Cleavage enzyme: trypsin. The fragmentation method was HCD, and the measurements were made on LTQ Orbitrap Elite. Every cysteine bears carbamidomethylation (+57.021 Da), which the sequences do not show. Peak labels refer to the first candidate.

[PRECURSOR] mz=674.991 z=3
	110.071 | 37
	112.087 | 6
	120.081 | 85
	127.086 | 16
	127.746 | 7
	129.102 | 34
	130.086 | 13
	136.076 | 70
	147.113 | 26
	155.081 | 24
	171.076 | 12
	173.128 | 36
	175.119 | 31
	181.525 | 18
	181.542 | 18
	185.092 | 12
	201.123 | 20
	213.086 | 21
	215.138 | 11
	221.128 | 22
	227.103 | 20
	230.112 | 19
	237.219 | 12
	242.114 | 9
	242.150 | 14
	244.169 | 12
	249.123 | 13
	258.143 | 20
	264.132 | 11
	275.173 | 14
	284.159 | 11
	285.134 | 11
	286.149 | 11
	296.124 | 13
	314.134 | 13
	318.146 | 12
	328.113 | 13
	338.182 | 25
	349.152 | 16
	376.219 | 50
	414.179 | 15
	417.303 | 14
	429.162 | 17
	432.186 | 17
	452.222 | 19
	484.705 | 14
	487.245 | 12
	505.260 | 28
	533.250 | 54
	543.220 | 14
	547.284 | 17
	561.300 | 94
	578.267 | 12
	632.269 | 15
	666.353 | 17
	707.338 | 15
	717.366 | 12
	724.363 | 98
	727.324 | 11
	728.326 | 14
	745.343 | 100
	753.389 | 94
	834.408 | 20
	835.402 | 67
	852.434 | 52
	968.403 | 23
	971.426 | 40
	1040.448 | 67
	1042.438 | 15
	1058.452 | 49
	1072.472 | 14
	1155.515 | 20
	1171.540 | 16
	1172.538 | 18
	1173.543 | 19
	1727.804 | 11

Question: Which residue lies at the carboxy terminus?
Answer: It is lysine (K).

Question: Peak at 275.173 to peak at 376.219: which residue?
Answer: Measured gap 101.046 versus residue mass 101.048: a match to threonine (T).

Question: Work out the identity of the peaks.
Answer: 147.113 -> y1 +K, 275.173 -> y2 +Q, 376.219 -> y3 +T, 561.300 -> y5 +GQ, 724.363 -> y6 +Y, 249.123 -> b2 +FT, 533.250 -> b4 +FH, 971.426 -> b8, 1058.452 -> b9 +S, 1171.540 -> b10 +L, 129.102 -> y1-18, 130.086 -> y1-17, 258.143 -> y2-17, 487.245 -> y4-17, 707.338 -> y6-17, 834.408 -> y7-18, 835.402 -> y7-17, 727.324 -> b6-18, 1040.448 -> b9-18, 221.128 -> a2, 173.128 -> int SL-28, 185.092 -> int PD-28, 201.123 -> int SL, 213.086 -> int PD, 227.103 -> int PE, 230.112 -> int QT, 242.150 -> int LQ, 285.134 -> int FH, 296.124 -> int PES-18, 314.134 -> int PES, 349.152 -> int QYG, 429.162 -> int DPES, 110.071 -> H immonium, 120.081 -> F immonium, 136.076 -> Y immonium, 1172.538 -> b10 iso1, 1173.543 -> b10 iso2

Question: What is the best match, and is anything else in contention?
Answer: FTFHPDPESLQYGQTQK
Probability: 99%

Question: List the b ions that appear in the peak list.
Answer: b2, b4, b8, b9 and b10.

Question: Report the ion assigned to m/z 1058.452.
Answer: That peak, m/z 1058.452, is b9: the first 9 residues (FTFHPDPES), charge 1+.

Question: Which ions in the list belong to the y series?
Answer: y1, y2, y3, y5 and y6.